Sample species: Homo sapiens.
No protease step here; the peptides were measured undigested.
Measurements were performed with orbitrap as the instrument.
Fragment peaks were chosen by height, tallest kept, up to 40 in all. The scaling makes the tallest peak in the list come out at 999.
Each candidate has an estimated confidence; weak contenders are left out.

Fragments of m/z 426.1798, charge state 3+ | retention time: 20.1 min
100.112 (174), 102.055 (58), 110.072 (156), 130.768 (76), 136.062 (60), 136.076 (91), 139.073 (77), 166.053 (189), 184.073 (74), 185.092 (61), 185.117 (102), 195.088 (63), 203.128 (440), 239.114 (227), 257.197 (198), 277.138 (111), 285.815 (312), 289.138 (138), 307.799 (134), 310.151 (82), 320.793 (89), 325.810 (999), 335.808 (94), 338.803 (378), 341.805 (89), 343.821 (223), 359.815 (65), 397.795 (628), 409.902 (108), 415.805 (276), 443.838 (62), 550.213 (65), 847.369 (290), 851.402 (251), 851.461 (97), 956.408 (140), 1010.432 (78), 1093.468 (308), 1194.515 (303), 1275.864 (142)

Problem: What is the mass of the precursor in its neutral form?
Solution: 1275.518 Da, found by subtracting 1.00728 from the m/z and multiplying the difference by 3.

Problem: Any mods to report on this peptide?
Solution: Yes, the following: oxidation on M11.

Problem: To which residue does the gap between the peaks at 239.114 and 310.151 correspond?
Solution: Delta = 71.037; match: alanine (A) (residue mass 71.037).

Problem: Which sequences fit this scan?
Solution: THAPTHSDYTM(+15.99)
Assignment confidence: confident
Competing matches: nothing close

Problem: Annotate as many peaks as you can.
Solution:
y1	166.053
b2	239.114
b3	310.151
b8	847.369
b9	1010.432
y1-CH4SO	102.055
b10-H2O	1093.468
immonium H	110.072
immonium Y	136.076

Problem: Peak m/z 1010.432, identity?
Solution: Ion: b9. m/z: 1010.432. Corresponds to the first 9 residues (THAPTHSDY), charge 1+.

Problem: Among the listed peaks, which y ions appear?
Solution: y1.